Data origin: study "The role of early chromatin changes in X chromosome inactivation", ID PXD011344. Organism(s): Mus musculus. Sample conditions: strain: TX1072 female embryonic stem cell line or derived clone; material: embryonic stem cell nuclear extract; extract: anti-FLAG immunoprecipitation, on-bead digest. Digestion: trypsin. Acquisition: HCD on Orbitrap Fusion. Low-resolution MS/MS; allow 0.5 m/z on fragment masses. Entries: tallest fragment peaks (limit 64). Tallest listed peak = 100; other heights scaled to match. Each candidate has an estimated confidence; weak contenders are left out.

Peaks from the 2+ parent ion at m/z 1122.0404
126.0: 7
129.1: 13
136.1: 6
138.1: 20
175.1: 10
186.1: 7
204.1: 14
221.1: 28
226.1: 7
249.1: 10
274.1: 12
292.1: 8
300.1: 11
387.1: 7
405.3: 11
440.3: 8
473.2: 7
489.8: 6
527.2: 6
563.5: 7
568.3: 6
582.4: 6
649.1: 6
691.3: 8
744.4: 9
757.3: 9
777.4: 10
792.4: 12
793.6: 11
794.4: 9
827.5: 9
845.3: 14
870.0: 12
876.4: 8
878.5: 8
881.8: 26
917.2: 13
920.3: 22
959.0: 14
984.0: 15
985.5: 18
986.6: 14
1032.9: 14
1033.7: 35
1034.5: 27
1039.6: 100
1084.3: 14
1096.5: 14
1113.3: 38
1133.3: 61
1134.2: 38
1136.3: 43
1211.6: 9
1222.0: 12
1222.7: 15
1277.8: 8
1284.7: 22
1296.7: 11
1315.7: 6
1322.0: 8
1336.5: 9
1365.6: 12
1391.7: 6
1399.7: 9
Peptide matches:
* LYQYYLDHLTGVGNSTEGGR - very strong, 99%
Elemental formula: C99H147N27O33; Explained intensity: 20%; Bond coverage: 9 of 19; Protein: Transcriptional regulator ATRX (Atrx, Q61687); Position in protein: 1831-1850; Observed mass: 2242.066 Da
Ion assignments:
m/z 175.1: y1
m/z 777.4: y8
m/z 876.4: y9
m/z 1284.7: y13
m/z 1399.7: y14
m/z 920.3: y17 2+
m/z 984.0: y18 2+
m/z 405.3: b3
m/z 568.3: b4
m/z 1096.5: b8
m/z 387.1: b3-H2O
m/z 827.5: b6-NH3
m/z 249.1: a2
m/z 1113.3: parent-H2O 2+
m/z 136.1: immonium Y